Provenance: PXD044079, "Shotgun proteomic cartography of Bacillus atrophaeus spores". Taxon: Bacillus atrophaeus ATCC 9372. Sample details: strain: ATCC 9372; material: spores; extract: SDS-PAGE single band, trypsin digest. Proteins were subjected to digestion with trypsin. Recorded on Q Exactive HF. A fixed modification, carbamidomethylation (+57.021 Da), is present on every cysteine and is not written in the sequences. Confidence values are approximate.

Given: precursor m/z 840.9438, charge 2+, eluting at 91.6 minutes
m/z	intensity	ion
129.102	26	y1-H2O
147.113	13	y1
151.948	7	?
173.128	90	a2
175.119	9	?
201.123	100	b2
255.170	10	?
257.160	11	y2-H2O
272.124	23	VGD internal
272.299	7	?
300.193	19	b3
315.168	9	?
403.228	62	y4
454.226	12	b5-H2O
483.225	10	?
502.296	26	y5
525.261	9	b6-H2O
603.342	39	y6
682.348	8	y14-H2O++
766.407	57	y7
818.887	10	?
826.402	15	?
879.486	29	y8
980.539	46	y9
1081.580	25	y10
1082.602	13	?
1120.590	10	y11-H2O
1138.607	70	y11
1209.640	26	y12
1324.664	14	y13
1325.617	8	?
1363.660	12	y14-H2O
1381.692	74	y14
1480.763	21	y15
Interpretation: SLVGDAGTTLYTVGAQK - 99%
Monoisotopic mass: 1679.8730 Da | Share of listed intensity explained: 89% | Bonds covered: 13 of 16 | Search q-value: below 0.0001 | From protein: Diaminopimelate decarboxylase (lysA, A0ABM5LYD0) | Taxon: Bacillus atrophaeus | Observed mass: 1679.873 Da | Residues whose order the peaks leave open: S1-L2, G14-Q16